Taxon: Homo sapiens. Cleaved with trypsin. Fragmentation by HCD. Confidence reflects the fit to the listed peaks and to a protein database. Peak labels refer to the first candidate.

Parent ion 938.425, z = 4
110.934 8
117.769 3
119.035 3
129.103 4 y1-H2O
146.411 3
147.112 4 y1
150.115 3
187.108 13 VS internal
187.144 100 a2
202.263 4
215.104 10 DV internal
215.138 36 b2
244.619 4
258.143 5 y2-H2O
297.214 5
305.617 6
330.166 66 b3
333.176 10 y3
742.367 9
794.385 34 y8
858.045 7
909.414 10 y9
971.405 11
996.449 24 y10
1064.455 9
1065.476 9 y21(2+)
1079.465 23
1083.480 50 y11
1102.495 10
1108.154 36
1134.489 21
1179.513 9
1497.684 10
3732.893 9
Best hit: TLDVSTDEEDKIHHSSESKDDQGLSSDSSSSLGEK as its M+1 isotope
Confidence in the match: high
Molecular formula: C150H241N43O69; Cleavages seen: 9 of 34; Protein match: Intron Large complex component GCFC2 (GCFC2, P16383); Location: 92-126; Protein's organism: Homo sapiens; Measured neutral mass: 3749.671 Da (M+1 peak); Order not shown by the fragments: T1-L2, V4-H14, S15-L24, S28-L32, G33-E34